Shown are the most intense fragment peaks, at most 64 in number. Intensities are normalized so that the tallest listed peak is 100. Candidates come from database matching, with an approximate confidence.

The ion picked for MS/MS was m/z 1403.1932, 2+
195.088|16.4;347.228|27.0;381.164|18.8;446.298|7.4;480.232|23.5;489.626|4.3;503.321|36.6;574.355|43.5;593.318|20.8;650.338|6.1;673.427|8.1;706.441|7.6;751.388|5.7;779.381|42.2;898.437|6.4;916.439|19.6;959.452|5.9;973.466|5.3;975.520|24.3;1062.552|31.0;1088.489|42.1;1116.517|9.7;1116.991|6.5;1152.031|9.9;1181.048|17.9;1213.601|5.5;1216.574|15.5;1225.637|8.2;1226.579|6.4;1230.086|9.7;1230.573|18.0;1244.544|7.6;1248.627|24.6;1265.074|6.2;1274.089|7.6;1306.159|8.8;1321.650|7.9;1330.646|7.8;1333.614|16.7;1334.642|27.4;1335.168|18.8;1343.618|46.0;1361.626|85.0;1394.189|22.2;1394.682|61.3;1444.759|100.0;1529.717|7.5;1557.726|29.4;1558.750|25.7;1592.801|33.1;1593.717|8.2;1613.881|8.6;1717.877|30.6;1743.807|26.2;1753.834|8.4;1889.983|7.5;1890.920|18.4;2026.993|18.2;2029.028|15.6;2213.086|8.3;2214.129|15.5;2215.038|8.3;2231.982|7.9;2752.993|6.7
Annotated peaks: y3 = 347.228 | y4 = 446.298 | y5 = 503.321 | y6 = 574.355 | y7 = 673.427 | y10 = 975.520 | y11 = 1062.552 | y12 = 1248.627 | y14 = 1444.759 | y17 = 1717.877 | y20 = 2026.993 | y22 = 2213.086 | y25(2+) = 1306.159 | y26(2+) = 1334.642 | b2 = 195.088 | b3 = 381.164 | b4 = 480.232 | b5 = 593.318 | b6 = 650.338 | b7 = 779.381 | b8 = 916.439 | b9 = 973.466 | b10 = 1088.489 | b13 = 1361.626 | b15 = 1557.726 | b16 = 1743.807 | b21(2+) = 1116.517 | b22(2+) = 1152.031 | b24(2+) = 1230.086 | b8-H2O = 898.437 | b12-H2O = 1244.544 | b13-H2O = 1343.618 | b21-NH3 = 2215.038 | b25-NH3(2+) = 1265.074 | b26-NH3(2+) = 1321.650 | a7 = 751.388 | prec-H2O(2+) = 1394.189 | prec-NH3(2+) = 1394.682
Candidate: HGWVLGEHGDSSVPVWSGMNVAGVSLK
P(correct): 99%
Mods: none; Formula: C125H189N35O37S; Explained intensity: 75%; Protein: L-lactate dehydrogenase A chain (LDHA, P00338); Species: Homo sapiens; Residues the ladder does not order: S11-V13, P14-V15, G18-N20, S25-K27

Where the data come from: Source organism: Homo sapiens. Experimental condition: strain: LoVo. Frag. method: HCD.